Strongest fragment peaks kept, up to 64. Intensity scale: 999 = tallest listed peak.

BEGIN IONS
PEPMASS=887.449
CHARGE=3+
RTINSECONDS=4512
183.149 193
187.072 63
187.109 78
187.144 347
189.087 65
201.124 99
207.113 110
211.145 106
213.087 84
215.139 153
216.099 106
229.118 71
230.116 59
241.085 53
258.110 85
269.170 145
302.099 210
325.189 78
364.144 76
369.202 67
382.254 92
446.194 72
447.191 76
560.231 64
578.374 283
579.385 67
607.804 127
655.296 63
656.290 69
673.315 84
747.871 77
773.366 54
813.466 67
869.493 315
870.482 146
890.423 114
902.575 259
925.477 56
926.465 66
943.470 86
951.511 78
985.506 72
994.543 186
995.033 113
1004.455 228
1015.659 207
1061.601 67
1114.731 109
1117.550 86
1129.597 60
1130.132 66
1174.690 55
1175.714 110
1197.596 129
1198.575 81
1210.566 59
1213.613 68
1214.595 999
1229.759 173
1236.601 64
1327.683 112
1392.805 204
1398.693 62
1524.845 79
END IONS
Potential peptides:
- TSQENISFETMYDVLSTK(+8)PVLNK(+8) (very high)
Mods: a heavy SILAC label on K18 and a heavy SILAC label on K23 | Chemical formula: C104[13C]12H186N24[15N]4O40S | Calculated mass: 2659.3386 Da | Share of listed intensity explained: 25% | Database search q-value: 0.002 | Protein: Acid ceramidase (ASAH1, Q13510) | Protein positions: 344-366 | Stretches of unproven order: T1-S2, Q3-E4, S7-M11, S16-K18, P19-V20, N22-K23
Identified fragments: b_2 (189.087); y_2 (269.170); y_3 (382.254); b_4 (446.194); b_5 (560.231); y_5 (578.374); b_6-H2O (655.296); b_6-NH3 (656.290); b_6 (673.315); y_8 (902.575); y_17-H2O++ (985.506); y_9 (1015.659); y_10 (1114.731); y_11 (1229.759); y_12 (1392.805)

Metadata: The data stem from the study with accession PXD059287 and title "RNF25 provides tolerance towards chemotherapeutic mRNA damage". Material from Homo sapiens was analysed. Recorded for this sample: strain: HAP1; material: cells; dose: 5 µM; time: 4 hours; extract: diGly (ubiquitin remnant) peptide enrichment. The digestion used trypsin. Fragment spectra were generated by HCD and measured on Q Exactive Plus.